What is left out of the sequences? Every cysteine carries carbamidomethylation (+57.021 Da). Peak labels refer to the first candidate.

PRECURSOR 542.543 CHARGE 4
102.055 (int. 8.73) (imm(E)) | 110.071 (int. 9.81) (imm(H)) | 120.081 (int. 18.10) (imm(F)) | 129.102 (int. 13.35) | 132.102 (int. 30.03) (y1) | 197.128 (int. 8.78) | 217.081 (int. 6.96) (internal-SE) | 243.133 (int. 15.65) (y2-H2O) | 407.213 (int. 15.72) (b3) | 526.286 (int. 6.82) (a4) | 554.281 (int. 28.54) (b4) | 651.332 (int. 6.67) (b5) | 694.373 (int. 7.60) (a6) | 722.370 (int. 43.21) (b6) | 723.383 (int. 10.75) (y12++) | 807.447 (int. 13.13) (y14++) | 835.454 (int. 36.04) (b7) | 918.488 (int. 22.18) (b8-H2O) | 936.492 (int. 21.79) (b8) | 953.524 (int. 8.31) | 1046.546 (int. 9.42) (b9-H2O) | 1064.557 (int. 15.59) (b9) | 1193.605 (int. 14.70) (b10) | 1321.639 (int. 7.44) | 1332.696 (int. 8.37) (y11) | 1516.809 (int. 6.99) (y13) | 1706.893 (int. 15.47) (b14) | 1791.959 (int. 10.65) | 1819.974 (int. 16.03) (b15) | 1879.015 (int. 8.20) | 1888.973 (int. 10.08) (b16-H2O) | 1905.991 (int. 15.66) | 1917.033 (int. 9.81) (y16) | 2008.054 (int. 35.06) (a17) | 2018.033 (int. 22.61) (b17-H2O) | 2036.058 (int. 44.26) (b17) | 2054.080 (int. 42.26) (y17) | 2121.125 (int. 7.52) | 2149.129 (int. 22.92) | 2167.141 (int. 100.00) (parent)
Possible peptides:
- [Acetyl]-AHRFPALTQEQKKELSEI (confident, 99%)
PTMs: acetylation on the N-terminus
Chemical formula: C96H155N27O30
Share of listed intensity explained: 86%
Bond coverage: 13 of 17
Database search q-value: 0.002
Protein match: Fructose-bisphosphate aldolase B (ALDOB, P05062)
Protein positions: 2-19

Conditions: The sample derives from Homo sapiens. Conditions of this sample: material: jejunum biopsy tissue; extract: peptides, guanidine HCl homogenate, acetonitrile precipitation, HLB solid phase extraction, reduced and alkylated. These peptides were analyzed without prior protease digestion. Instrument = Q Exactive.